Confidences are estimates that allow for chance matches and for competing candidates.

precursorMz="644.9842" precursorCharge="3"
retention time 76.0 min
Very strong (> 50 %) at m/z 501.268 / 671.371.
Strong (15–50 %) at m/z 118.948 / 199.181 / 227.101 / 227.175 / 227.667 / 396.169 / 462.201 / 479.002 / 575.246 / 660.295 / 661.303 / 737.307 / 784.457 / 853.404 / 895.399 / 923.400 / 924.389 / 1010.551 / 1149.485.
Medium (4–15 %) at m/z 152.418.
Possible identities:
* (-17.03)-QFHFHGWPEIGIPAEGK	probable
PTMs: cyclisation to pyroglutamate on the N-terminus
Elemental formula: C93H125N23O23
Monoisotopic mass: 1931.9319 Da
Precursor mass error: -0.6 ppm
Share of listed intensity explained: 69%
Protein match: Receptor-type tyrosine-protein phosphatase epsilon (PTPRE, P23469)
Position in protein: 589-605
Assignments: 227.101 [int. PE], 396.169 [b3], 462.201 [b7^2], 501.268 [y5], 575.246 [b9^2], 660.295 [b11^2], 671.371 [y7], 737.307 [b6], 784.457 [y8], 895.399 [a7], 923.400 [b7], 1010.551 [y10], 1149.485 [b9]

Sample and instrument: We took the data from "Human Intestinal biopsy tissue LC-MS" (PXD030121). The sample comes from Homo sapiens. Sample details: material: colon biopsy tissue; clinical group: severe ulcerative colitis; treatment: none (no infliximab history). The sample was digested using trypsin. Mass spectrometer Orbitrap Exploris 480, fragmentation HCD.